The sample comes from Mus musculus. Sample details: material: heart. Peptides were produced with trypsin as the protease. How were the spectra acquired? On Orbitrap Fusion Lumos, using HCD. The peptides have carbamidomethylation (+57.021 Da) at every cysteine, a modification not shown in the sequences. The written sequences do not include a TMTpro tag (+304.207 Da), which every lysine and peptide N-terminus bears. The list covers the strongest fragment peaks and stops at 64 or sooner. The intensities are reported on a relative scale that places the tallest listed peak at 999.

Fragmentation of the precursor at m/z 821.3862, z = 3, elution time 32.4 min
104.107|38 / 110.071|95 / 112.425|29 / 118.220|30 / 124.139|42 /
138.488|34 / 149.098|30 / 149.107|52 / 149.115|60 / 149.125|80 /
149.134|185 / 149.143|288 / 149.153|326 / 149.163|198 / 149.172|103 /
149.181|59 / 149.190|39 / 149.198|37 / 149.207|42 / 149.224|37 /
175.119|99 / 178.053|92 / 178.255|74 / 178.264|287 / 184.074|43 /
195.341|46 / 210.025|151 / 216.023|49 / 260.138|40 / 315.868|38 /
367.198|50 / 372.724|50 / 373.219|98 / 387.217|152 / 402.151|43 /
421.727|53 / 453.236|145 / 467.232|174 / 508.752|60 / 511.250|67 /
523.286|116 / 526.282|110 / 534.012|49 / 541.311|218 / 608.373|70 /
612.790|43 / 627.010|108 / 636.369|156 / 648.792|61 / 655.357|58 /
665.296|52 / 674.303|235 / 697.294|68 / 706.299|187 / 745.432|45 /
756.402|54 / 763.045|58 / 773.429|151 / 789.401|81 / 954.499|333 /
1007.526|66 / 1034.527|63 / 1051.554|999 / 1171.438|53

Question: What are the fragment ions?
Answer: 175.119: y1; 541.311: y5; 655.357: y6; 756.402: y7; 954.499: y9; 1051.554: y10; 526.282: y10++; 523.286: b1; 636.369: b2; 773.429: b3; 387.217: b3++; 467.232: b4++; 648.792: b7++; 706.299: b8++; 1034.527: y10-NH3; 697.294: b8-H2O++; 608.373: a2; 745.432: a3; 367.198: internal PPTA; 511.250: internal PPTTN; 110.071: imm(H)

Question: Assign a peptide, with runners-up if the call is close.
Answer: W[Dioxidation]LHCM[Oxidation]TDDPPTTNPPTAR
Conf.: strong
Not ruled out: n/a